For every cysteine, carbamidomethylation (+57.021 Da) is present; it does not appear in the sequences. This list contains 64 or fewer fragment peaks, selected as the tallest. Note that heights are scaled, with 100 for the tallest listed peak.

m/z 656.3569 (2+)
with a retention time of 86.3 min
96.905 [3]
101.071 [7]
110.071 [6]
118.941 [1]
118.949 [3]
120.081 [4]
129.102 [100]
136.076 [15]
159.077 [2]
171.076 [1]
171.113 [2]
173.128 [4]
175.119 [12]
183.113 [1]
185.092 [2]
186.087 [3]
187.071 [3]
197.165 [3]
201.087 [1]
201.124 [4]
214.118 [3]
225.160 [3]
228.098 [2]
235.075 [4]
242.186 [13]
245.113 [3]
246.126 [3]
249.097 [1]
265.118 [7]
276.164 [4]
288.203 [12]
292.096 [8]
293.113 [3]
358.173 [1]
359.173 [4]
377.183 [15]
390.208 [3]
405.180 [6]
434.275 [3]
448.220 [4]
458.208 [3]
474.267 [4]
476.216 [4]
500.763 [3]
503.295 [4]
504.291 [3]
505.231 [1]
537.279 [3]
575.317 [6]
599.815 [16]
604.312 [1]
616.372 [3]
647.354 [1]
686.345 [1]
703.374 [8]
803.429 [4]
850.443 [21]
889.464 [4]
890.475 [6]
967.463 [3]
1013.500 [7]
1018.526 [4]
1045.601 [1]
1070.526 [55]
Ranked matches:
1. LKGYFQTGELR	near certain
Mods: none; Molecular formula: C60H94N16O17; Error: +0.7 ppm; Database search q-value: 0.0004; Order not fixed by the main ion series: G8-E9
Assigned peaks:
- 101.07: immonium Q
- 120.08: immonium F
- 136.08: immonium Y
- 159.08: int TG
- 175.12: y1
- 187.07: int GE
- 225.16: b2-NH3
- 242.19: b2
- 288.20: y2
- 359.17: int FQT-H2O
- 377.18: int FQT
- 474.27: y4
- 575.32: y5
- 599.82: y10++
- 647.35: precursor-H2O++
- 686.35: y6-NH3
- 703.37: y6
- 850.44: y7
- 1013.50: y8
- 1070.53: y9

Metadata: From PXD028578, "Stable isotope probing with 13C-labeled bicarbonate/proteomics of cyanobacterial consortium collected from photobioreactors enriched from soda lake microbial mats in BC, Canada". The biological source of the sample is Phormidium sp. OSCR. Recorded for this sample: material: cell pellet; treatment: 13C-bicarbonate (2% 13C); setting: stirred photobioreactor, 16:8 h light:dark. The protein sample was treated with trypsin for digestion. Instrument: Q Exactive; fragmentation: HCD.